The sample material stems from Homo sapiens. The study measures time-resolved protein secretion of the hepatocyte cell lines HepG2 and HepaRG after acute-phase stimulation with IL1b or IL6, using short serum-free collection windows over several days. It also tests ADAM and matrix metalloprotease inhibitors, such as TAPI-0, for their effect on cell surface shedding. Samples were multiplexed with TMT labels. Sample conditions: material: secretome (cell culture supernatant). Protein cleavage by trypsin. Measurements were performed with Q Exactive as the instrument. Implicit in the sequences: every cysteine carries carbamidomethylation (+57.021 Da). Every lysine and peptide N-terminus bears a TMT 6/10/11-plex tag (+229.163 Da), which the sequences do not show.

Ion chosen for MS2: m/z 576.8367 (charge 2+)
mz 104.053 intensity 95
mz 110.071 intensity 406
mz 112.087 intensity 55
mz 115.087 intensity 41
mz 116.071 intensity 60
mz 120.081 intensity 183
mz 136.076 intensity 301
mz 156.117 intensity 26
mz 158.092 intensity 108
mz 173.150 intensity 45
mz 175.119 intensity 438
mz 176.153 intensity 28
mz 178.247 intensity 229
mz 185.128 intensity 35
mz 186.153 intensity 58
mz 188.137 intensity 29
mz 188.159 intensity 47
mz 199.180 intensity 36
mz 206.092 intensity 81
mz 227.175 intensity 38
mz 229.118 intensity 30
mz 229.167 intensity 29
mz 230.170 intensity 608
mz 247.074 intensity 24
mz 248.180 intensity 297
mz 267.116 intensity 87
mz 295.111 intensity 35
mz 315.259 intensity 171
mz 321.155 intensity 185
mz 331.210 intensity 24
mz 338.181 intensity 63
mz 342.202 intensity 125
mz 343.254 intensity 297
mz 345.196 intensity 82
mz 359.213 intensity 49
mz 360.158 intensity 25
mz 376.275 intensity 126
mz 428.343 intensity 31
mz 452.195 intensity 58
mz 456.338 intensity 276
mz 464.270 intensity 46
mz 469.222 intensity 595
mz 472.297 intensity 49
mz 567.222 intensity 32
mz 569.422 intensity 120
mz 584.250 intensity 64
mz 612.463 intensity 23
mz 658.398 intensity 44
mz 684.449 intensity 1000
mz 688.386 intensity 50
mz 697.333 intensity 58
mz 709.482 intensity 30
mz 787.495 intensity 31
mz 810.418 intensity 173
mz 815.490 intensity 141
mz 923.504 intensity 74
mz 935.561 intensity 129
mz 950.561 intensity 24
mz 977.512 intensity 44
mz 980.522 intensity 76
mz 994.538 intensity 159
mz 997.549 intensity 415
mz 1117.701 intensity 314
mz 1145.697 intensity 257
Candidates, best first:
1. LLLDMYR, probability 98%
PTMs: only the fixed ones; Molecular formula: C50[13C]4H90N11[15N]O13S; Explained intensity: 60%; Bond coverage: 6 of 6; Neutral mass: 1151.659 Da; Stretches of unproven order: none
Fragment ions: 684.45 -> b4, 230.17 -> intact tag, 469.22 -> y3, 175.12 -> y1, 136.08 -> Y immonium, 343.25 -> b1, 456.34 -> b2, 321.16 -> y2-NH3, 810.42 -> y6, 315.26 -> a1, 815.49 -> b5, 342.20 -> int. LLD, 569.42 -> b3, 158.09 -> y1-NH3, 104.05 -> M immonium, 267.12 -> int. MY-CO, 584.25 -> y4, 338.18 -> y2, 697.33 -> y5, 452.20 -> y3-NH3, 112.09 -> R-NH3 immonium, 227.18 -> int. LL, 199.18 -> int. LL-CO, 295.11 -> int. MY, 567.22 -> y4-NH3, 787.50 -> a5, 428.34 -> a2, 229.12 -> int. LD, 360.16 -> int. LDM, 247.07 -> int. DM